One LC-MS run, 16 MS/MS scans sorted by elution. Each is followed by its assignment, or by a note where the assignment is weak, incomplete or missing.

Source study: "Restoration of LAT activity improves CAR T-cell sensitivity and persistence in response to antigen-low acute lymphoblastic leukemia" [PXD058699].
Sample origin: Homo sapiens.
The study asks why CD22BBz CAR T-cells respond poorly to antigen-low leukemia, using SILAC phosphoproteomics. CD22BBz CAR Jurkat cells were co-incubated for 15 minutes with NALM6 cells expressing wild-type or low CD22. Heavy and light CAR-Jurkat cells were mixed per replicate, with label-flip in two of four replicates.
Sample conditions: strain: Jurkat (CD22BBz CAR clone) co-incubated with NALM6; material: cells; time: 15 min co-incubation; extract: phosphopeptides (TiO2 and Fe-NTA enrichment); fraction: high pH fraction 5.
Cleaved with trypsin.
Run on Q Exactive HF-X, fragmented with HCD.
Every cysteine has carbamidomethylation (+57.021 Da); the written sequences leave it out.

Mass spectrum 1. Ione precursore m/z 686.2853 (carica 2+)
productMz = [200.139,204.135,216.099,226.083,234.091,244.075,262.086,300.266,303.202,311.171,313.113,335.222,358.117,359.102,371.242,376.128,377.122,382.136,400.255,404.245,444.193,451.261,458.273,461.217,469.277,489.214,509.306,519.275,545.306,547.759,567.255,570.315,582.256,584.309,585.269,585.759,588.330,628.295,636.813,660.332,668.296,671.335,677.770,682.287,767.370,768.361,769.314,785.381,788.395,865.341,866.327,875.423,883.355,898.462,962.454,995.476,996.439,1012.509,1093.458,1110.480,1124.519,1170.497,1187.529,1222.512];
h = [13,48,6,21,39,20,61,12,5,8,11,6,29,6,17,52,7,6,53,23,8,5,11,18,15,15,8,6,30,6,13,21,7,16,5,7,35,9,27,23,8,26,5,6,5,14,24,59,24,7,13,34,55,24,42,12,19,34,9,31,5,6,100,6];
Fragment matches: {"204.135": "y2", "216.099": "int. TN", "234.091": "a2", "244.075": "b2-H2O", "262.086": "b2", "303.202": "y3", "358.117": "b3-H2O", "359.102": "b3-NH3", "376.128": "b3", "400.255": "y4", "461.217": "a4", "469.277": "y5-H3PO4", "489.214": "b4", "567.255": "y5", "584.309": "y6-H3PO4", "671.335": "y7-H3PO4", "677.770": "precursor-NH3 2+", "682.287": "y6", "769.314": "y7", "785.381": "y8-H3PO4", "865.341": "y8-H2O", "866.327": "y8-NH3", "883.355": "y8", "898.462": "y9-H3PO4", "996.439": "y9", "1012.509": "y10-H3PO4", "1093.458": "y10-NH3", "1110.480": "y10"}
Call: CTNINSDS[Phospho]PVGK
ID confidence: near certain

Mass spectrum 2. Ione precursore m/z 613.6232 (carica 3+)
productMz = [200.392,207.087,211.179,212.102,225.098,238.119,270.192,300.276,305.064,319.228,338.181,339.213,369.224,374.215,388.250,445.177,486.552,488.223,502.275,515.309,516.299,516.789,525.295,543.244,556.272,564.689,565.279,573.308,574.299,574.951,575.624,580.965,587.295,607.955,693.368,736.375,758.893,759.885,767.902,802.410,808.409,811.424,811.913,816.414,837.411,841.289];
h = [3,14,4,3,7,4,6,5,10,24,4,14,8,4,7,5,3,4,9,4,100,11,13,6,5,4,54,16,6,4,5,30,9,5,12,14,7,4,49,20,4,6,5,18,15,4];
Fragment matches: {"207.087": "b2-H3PO4", "305.064": "b2", "374.215": "y3", "445.177": "b7 2+", "502.275": "y4", "543.244": "b9-H2O 2+", "573.308": "y5", "580.965": "precursor-H3PO4 3+", "607.955": "precursor-NH3 3+", "736.375": "y6", "758.893": "y13-H2O 2+", "767.902": "y13 2+", "802.410": "y14-H3PO4 2+", "837.411": "y7"}
Call: HS[Phospho]PTRETLTYAQAQR
ID confidence: near certain

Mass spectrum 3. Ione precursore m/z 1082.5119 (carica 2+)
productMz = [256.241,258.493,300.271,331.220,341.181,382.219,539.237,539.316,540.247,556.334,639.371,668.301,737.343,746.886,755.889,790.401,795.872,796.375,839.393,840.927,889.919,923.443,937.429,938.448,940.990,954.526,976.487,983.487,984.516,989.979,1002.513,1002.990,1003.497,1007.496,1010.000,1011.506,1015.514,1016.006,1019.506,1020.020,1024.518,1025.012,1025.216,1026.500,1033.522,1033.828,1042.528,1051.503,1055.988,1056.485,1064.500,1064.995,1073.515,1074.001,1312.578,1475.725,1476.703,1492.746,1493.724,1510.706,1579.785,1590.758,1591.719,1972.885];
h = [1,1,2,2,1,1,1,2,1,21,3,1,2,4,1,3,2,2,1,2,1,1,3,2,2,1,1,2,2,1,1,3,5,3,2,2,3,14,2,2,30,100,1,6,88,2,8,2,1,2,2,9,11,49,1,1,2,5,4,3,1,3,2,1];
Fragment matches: {"331.220": "y2", "382.219": "int. PQR", "556.334": "y4", "639.371": "y5-H3PO4", "668.301": "int. PQANEQ", "737.343": "y5", "746.886": "y13-H3PO4 2+", "790.401": "y14-H3PO4 2+", "795.872": "y13 2+", "796.375": "y13 2+ isotope", "839.393": "y14 2+", "840.927": "y15-H3PO4 2+", "889.919": "y15 2+", "923.443": "y7", "940.990": "y17-H3PO4 2+", "989.979": "y17 2+", "1033.522": "precursor-H3PO4 2+", "1051.503": "y8", "1073.515": "precursor-H2O 2+", "1074.001": "precursor-NH3 2+", "1492.746": "y13-H3PO4", "1510.706": "b15-H3PO4", "1579.785": "y14-H3PO4", "1590.758": "y13", "1972.885": "b18-NH3"}
Call: QGSITSPQANEQSVT[Phospho]PQRR
ID confidence: near certain

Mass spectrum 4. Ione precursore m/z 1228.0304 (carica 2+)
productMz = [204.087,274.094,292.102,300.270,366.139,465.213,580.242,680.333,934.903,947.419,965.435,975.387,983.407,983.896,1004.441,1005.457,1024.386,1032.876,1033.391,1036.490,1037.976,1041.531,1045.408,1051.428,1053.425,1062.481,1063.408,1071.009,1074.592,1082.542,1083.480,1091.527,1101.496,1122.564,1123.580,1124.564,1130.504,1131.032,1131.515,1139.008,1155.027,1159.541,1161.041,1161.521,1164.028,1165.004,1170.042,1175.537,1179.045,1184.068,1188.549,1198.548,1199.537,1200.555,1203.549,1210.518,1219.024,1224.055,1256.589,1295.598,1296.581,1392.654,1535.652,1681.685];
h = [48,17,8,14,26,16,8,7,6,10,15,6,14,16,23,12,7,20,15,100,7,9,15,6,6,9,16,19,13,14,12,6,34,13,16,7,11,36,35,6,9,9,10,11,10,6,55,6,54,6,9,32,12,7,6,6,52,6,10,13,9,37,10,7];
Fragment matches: {"465.213": "y4", "580.242": "y5", "965.435": "b9-H3PO4", "1004.441": "y9", "1036.490": "y19 2+", "1045.408": "b9-H2O", "1062.481": "b10-H3PO4", "1063.408": "b9", "1071.009": "y20-H3PO4 2+", "1083.480": "y10-H2O", "1101.496": "y10", "1159.541": "b11-H3PO4", "1179.045": "precursor-H3PO4 2+", "1198.548": "y11", "1219.024": "precursor-H2O 2+", "1256.589": "b12-H3PO4", "1295.598": "y12", "1392.654": "y13"}
Call: ESS[Phospho]PPREEAPPPPPPTEDSCAK
ID confidence: very likely

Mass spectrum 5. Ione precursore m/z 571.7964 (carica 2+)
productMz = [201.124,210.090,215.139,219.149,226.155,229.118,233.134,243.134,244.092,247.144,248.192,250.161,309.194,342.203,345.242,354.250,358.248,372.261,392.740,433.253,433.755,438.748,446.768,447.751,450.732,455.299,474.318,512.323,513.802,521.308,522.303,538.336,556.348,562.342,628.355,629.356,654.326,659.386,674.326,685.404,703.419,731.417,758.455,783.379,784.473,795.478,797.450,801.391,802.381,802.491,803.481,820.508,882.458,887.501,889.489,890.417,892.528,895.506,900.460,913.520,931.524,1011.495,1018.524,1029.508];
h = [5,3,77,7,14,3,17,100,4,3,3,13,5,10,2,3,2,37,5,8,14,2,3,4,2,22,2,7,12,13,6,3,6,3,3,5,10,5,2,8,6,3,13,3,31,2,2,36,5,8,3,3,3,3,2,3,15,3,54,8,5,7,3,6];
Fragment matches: {"201.124": "int. EV-CO", "215.139": "a2", "219.149": "int. VF-CO", "226.155": "int. PK", "229.118": "int. EV", "243.134": "b2", "247.144": "int. VF", "342.203": "b3", "354.250": "y3-H2O", "372.261": "y3", "450.732": "y7 2+", "455.299": "y4-H3PO4", "556.348": "y5-H3PO4", "654.326": "y5", "703.419": "y6-H3PO4", "783.379": "y6-H2O", "801.391": "y6", "882.458": "y7-H2O", "900.460": "y7", "931.524": "y8-H3PO4", "1011.495": "y8-H2O", "1029.508": "y8"}
Call: LEVFTT[Phospho]PKK
ID confidence: near certain

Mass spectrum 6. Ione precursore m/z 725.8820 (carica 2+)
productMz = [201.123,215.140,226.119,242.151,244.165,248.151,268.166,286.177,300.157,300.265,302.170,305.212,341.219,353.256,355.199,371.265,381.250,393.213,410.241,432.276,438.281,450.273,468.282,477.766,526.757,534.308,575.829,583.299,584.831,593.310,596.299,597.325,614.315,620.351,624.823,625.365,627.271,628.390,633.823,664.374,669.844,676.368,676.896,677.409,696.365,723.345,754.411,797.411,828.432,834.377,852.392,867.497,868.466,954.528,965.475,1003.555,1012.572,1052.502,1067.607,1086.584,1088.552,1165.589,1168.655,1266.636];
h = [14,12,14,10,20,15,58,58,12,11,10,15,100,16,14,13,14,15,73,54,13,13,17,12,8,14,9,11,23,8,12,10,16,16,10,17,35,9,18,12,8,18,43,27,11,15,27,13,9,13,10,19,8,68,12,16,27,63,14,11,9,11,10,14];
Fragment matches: {"201.123": "int. IS", "215.140": "int. TI", "244.165": "y2", "268.166": "b3-H2O", "286.177": "b3", "302.170": "int. TIS", "341.219": "y3", "381.250": "b4-H2O", "410.241": "y4-H3PO4", "468.282": "b5-H2O", "477.766": "y9-H3PO4 2+", "526.757": "y9 2+", "534.308": "y10-H3PO4 2+", "583.299": "y10 2+", "584.831": "y11-H3PO4 2+", "620.351": "y12-H3PO4 2+", "624.823": "y11-H2O 2+", "625.365": "y6-H3PO4", "633.823": "y11 2+", "676.896": "precursor-H3PO4 2+", "723.345": "y6", "754.411": "y7-H3PO4", "834.377": "y7-H2O", "852.392": "y7", "867.497": "y8-H3PO4", "954.528": "y9-H3PO4", "965.475": "y8", "1012.572": "b10-H3PO4", "1052.502": "y9", "1067.607": "y10-H3PO4", "1165.589": "y10", "1168.655": "y11-H3PO4", "1266.636": "y11"}
Call: IATISLESKS[Phospho]PPK
ID confidence: very likely

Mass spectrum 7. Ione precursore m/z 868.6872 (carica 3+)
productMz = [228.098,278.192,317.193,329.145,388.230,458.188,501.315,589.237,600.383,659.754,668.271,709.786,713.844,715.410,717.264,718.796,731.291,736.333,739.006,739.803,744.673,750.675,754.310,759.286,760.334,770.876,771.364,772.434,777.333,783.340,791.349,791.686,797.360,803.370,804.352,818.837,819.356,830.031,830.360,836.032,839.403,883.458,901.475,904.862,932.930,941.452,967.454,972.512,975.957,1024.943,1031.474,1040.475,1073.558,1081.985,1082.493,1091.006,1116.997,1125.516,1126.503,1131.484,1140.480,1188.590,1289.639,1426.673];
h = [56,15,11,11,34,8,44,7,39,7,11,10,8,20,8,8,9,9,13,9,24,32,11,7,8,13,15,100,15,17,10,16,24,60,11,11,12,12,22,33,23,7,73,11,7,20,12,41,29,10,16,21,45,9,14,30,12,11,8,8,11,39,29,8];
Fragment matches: {"228.098": "b3-H3PO4", "317.193": "y3", "329.145": "b4-H3PO4", "388.230": "y4", "458.188": "b5-H3PO4", "501.315": "y5", "600.383": "y6", "713.844": "y14 2+", "715.410": "y7", "717.264": "b13-H3PO4 2+", "760.334": "y21 3+", "770.876": "y15 2+", "772.434": "y8", "836.032": "precursor-H3PO4 3+", "839.403": "y16 2+", "883.458": "y9-H2O", "901.475": "y9", "932.930": "y18-NH3 2+", "941.452": "y18 2+", "972.512": "y10", "975.957": "y19-H3PO4 2+", "1024.943": "y19 2+", "1040.475": "y20-H3PO4 2+", "1073.558": "y11", "1091.006": "y21-H3PO4 2+", "1131.484": "y21-NH3 2+", "1188.590": "y12", "1289.639": "y13"}
Call: SAS[Phospho]TES[Phospho]GFHNHTDTAEGDVIAAAR
ID confidence: toss-up
Alternatives: S[Phospho]ASTES[Phospho]GFHNHTDTAEGDVIAAAR [toss-up]

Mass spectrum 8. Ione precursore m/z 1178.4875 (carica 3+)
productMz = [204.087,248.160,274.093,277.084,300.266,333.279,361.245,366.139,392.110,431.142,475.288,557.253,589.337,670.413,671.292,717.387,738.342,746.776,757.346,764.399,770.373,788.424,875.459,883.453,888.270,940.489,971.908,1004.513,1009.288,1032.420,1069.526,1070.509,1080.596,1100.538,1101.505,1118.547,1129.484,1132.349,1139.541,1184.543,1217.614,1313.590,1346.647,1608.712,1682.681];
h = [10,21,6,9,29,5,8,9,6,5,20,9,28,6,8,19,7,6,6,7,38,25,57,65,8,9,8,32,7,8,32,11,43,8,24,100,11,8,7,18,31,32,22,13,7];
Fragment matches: {"248.160": "y2", "277.084": "int. M[Oxidation]E", "361.245": "y3", "392.110": "int. DM[Oxidation]E", "431.142": "int. GEDE", "475.288": "y4", "557.253": "b5", "589.337": "y5", "671.292": "b6", "717.387": "y6", "738.342": "y13-H2O 2+", "770.373": "b7", "788.424": "y7", "875.459": "y8", "883.453": "b8", "940.489": "b9", "971.908": "b18-H3PO4 2+", "1004.513": "y9", "1069.526": "b10", "1100.538": "y10-H2O", "1101.505": "y10-NH3", "1118.547": "y10", "1184.543": "b11", "1217.614": "y11", "1313.590": "b12", "1346.647": "y12", "1608.712": "y14"}
Call: KPDSENVLGEDESS[Phospho]DDQDM[Oxidation]EVNESAQNNLTK
ID confidence: toss-up
Alternatives: KPDSENVLGEDES[Phospho]SDDQDM[Oxidation]EVNESAQNNLTK [toss-up]

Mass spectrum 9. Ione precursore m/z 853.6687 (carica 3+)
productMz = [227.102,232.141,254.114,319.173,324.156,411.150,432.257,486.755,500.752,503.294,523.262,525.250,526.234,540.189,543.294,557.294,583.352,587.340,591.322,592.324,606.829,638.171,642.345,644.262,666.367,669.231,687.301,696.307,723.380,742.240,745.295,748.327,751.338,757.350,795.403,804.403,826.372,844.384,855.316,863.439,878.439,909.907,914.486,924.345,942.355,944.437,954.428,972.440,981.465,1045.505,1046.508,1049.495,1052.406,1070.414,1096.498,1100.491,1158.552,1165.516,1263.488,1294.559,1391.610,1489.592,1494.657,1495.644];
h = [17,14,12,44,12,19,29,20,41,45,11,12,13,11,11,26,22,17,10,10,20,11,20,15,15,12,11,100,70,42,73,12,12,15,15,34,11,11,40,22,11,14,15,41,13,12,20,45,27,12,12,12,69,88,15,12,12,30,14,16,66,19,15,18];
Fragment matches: {"227.102": "int. PE", "232.141": "y2", "319.173": "y3", "432.257": "y4", "503.294": "y5", "638.171": "int. PES[Phospho]DE", "644.262": "b6-H3PO4", "696.307": "y13-H3PO4 2+", "723.380": "y7", "742.240": "b6", "745.295": "y13 2+", "757.350": "b7-H3PO4", "844.384": "b8-H3PO4", "855.316": "b7", "924.345": "b8-H2O", "942.355": "b8", "972.440": "b9-H3PO4", "981.465": "y9", "1052.406": "b9-H2O", "1070.414": "b9", "1096.498": "y10", "1165.516": "y11-H3PO4", "1263.488": "y11", "1294.559": "y12-H3PO4", "1391.610": "y13-H3PO4", "1489.592": "y13"}
Call: SRS[Phospho]ESDLSQPES[Phospho]DEEGYALSGR
ID confidence: toss-up
Alternatives: SRSES[Phospho]DLSQPES[Phospho]DEEGYALSGR [long shot]; S[Phospho]RSESDLSQPES[Phospho]DEEGYALSGR [long shot]

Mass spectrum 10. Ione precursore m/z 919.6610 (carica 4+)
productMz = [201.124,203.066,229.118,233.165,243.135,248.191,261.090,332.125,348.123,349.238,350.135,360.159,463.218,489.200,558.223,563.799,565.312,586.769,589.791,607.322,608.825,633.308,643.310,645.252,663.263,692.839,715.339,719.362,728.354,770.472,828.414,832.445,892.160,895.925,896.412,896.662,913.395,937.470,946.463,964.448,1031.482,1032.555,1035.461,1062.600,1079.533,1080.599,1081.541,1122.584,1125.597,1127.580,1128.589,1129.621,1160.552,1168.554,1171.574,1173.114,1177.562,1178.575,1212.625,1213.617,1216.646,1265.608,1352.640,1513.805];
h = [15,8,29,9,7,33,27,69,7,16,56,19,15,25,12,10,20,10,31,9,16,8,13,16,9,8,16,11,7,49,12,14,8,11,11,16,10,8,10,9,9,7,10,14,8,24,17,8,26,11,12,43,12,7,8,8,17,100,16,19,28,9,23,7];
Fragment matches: {"203.066": "b2", "332.125": "b3-H2O", "350.135": "b3", "463.218": "b4", "715.339": "y6", "828.414": "y7", "895.925": "y16 2+", "1125.597": "y10", "1212.625": "y11"}
Call: DSFIENSSSNCTSGSSKPNS[Phospho]PSISPSILSNTEHK
ID confidence: long shot
Alternatives: DSFIENS[Phospho]SSNCTSGSSKPNSPSISPSILSNTEHK [long shot]; DSFIENSS[Phospho]SNCTSGSSKPNSPSISPSILSNTEHK [long shot]; DSFIENSSS[Phospho]NCTSGSSKPNSPSISPSILSNTEHK [long shot]

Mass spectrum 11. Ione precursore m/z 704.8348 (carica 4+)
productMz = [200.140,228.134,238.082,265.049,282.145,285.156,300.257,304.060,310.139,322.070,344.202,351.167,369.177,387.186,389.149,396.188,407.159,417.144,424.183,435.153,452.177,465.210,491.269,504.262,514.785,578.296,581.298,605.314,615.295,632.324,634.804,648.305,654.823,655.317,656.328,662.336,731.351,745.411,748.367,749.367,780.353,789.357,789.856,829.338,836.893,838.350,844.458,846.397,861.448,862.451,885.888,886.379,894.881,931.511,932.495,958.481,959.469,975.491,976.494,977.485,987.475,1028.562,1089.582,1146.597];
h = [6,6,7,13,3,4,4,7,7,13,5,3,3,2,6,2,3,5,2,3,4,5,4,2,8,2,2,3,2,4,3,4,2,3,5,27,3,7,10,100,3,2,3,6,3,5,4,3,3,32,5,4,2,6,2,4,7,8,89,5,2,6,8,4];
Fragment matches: {"387.186": "y3-H2O", "491.269": "b10 2+", "504.262": "y4", "514.785": "y9 2+", "615.295": "y5-NH3", "632.324": "y5", "654.823": "y11 2+", "745.411": "y6", "789.357": "b15-H3PO4 2+", "789.856": "b15-H3PO4 2+ isotope", "829.338": "b15-H2O 2+", "838.350": "b15 2+", "885.888": "b16-H2O 2+", "886.379": "b16-NH3 2+", "894.881": "b16 2+", "931.511": "y8", "987.475": "b19-H3PO4 2+", "1028.562": "y9"}
Call: KGAASPVLQEDHCDS[Phospho]LPSVLQVEEK
ID confidence: toss-up
Alternatives: KGAAS[Phospho]PVLQEDHCDSLPSVLQVEEK [long shot]

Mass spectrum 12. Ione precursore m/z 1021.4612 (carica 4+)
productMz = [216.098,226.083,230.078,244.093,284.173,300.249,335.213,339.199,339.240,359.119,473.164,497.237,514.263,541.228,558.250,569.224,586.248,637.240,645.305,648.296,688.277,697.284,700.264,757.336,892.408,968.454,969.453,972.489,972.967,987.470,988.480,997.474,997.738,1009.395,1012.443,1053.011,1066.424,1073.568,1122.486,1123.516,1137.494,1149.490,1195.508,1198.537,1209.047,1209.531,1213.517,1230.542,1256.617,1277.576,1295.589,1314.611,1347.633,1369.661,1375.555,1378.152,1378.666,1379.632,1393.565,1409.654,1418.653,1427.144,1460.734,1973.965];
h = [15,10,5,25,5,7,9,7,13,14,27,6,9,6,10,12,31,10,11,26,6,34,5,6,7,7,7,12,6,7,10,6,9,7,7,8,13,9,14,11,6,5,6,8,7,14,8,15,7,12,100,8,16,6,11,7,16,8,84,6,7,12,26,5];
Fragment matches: {"216.098": "a2", "226.083": "b2-H2O", "230.078": "int. DN", "244.093": "b2", "284.173": "y2", "339.240": "int. PLK", "359.119": "b3", "473.164": "b4", "558.250": "a5", "569.224": "b5-NH3", "586.248": "b5", "637.240": "y5", "648.296": "y12-H3PO4 2+", "688.277": "y12-H2O 2+", "697.284": "y12 2+", "700.264": "b6-NH3", "892.408": "y16-H3PO4 2+", "968.454": "y9-H3PO4", "969.453": "y9-H3PO4 isotope", "1066.424": "y9", "1198.537": "y11-H3PO4", "1209.047": "y22-H3PO4 2+", "1213.517": "b11-NH3", "1230.542": "b11", "1295.589": "y12-H3PO4", "1375.555": "y12-H2O", "1378.152": "y25-H3PO4 2+", "1393.565": "y12", "1427.144": "y25 2+"}
Call: NEDNIMTAQNVPLKPQTSGYTCNIPTESNLDS[Phospho]GEHK
ID confidence: very likely

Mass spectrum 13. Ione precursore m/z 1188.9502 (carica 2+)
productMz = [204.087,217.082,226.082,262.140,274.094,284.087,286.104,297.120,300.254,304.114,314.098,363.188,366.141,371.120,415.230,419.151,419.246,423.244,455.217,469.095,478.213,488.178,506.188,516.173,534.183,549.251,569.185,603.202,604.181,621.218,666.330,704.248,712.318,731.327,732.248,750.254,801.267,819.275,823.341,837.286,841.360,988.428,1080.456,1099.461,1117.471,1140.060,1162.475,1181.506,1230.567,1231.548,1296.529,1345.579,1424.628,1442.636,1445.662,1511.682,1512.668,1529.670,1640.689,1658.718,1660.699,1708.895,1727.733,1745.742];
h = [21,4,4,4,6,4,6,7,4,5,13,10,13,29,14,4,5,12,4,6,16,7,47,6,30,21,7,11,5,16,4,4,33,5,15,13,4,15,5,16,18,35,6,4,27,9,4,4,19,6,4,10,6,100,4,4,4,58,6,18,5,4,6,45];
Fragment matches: {"217.082": "int. SE", "262.140": "y2", "286.104": "int. SES-H2O", "304.114": "int. SES", "314.098": "b3-H3PO4", "363.188": "y3", "371.120": "b4-H3PO4", "455.217": "int. PDLE", "469.095": "b4", "478.213": "y4", "534.183": "b5-H3PO4", "549.251": "y5", "621.218": "b6-H3PO4", "712.318": "y6", "731.327": "int. PDLEFE", "750.254": "b7-H3PO4", "823.341": "y7-H2O", "837.286": "b8-H3PO4", "841.360": "y7", "988.428": "y8", "1099.461": "y9-H2O", "1117.471": "y9", "1230.567": "y10", "1345.579": "y11", "1424.628": "y12-H2O", "1442.636": "y12", "1529.670": "y13", "1640.689": "y14-H2O", "1658.718": "y14", "1727.733": "y15-H2O", "1745.742": "y15"}
Call: DS[Phospho]EGYSESPDLEFEYADTDK
ID confidence: near certain

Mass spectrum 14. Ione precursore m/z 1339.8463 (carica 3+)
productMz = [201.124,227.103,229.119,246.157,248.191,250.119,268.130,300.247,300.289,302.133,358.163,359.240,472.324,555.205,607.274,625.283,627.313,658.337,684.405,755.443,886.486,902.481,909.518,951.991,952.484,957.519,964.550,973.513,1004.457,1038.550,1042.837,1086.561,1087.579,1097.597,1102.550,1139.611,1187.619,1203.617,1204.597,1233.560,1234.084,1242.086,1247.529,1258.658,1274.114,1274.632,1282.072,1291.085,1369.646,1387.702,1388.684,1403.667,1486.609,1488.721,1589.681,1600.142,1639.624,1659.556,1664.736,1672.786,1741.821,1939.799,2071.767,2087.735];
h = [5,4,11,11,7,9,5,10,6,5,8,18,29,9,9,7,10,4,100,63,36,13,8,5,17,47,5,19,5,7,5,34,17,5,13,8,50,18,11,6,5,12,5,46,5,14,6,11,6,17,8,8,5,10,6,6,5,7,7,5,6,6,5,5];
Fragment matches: {"201.124": "a2", "227.103": "int. EP", "229.119": "b2", "246.157": "y2", "302.133": "int. TEA", "358.163": "b3", "359.240": "y3", "472.324": "y4", "625.283": "b6-H3PO4", "684.405": "y6", "755.443": "y7", "886.486": "y8", "957.519": "y9", "1086.561": "y10", "1187.619": "y11", "1258.658": "y12", "1387.702": "y13", "1488.721": "y14", "1639.624": "y29-NH3 2+", "1672.786": "y16-H3PO4", "2087.735": "b18"}
Call: IDEPST[Phospho]PYHSM[Oxidation]MGDDEDACS[Phospho]DTEATEAMAPDILAR
ID confidence: long shot
Alternatives: IDEPS[Phospho]TPYHSM[Oxidation]MGDDEDACS[Phospho]DTEATEAMAPDILAR [long shot]; IDEPS[Phospho]TPYHSMM[Oxidation]GDDEDACS[Phospho]DTEATEAMAPDILAR [long shot]; IDEPSTPYHS[Phospho]M[Oxidation]MGDDEDACS[Phospho]DTEATEAMAPDILAR [long shot]

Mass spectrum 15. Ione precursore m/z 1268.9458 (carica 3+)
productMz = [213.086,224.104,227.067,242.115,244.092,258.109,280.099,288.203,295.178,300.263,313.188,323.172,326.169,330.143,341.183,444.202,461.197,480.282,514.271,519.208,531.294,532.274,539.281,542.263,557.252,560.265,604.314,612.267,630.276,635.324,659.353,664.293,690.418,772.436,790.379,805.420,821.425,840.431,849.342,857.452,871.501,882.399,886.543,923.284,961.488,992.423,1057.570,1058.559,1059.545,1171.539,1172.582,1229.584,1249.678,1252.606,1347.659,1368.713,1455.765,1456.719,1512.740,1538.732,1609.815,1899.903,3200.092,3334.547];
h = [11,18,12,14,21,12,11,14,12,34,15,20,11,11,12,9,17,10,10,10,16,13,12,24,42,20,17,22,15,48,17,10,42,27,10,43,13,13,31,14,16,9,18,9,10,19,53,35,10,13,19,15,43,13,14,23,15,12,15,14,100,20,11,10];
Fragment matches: {"213.086": "int. DP", "224.104": "int. PGS-H2O", "242.115": "int. PGS", "244.092": "int. NE", "288.203": "y2", "341.183": "int. PGSV", "461.197": "b4", "480.282": "int. PSPVV", "514.271": "y4-NH3", "531.294": "y4", "532.274": "a5", "542.263": "b5-H2O", "560.265": "b5", "635.324": "y11 2+", "659.353": "y5", "772.436": "y6", "805.420": "y15 2+", "857.452": "b8", "871.501": "y7", "1057.570": "y9", "1172.582": "y10", "1229.584": "y23 2+", "1249.678": "b12-H3PO4", "1252.606": "y11-NH3", "1347.659": "b12", "1368.713": "y12", "1455.765": "y13", "1512.740": "y14", "1609.815": "y15"}
Call: ESFPVPTVLS[Phospho]PLPSPVVS[Phospho]SDPGSVPDGEVLQNELR
ID confidence: long shot
Alternatives: ESFPVPTVLS[Phospho]PLPS[Phospho]PVVSSDPGSVPDGEVLQNELR [long shot]; ESFPVPTVLS[Phospho]PLPSPVVSS[Phospho]DPGSVPDGEVLQNELR [long shot]

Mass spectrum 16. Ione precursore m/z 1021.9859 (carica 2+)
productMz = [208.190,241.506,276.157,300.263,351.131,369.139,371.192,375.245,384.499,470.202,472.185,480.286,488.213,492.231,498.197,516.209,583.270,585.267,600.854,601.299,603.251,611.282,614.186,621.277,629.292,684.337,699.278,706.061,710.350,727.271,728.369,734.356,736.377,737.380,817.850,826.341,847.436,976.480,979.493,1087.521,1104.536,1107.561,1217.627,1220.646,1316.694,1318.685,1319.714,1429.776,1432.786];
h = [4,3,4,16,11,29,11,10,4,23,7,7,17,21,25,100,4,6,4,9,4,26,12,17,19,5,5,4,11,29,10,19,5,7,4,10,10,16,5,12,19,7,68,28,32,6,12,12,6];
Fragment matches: {"276.157": "y2", "369.139": "b4-H3PO4", "371.192": "int. LQE", "492.231": "y4", "516.209": "b5-H3PO4", "614.186": "b5", "621.277": "y5", "629.292": "b6-H3PO4", "699.278": "a6", "727.271": "b6", "728.369": "b7-H3PO4", "734.356": "y6", "826.341": "b7", "847.436": "y7", "976.480": "y8", "1087.521": "y9-NH3", "1104.536": "y9", "1217.627": "y10", "1316.694": "y11", "1429.776": "y12"}
Call: [Gln->pyro-Glu]-QSTS[Phospho]FLVLQEILESEEK
ID confidence: toss-up
Alternatives: [Gln->pyro-Glu]-QS[Phospho]TSFLVLQEILESEEK [long shot]; [Gln->pyro-Glu]-QST[Phospho]SFLVLQEILESEEK [long shot]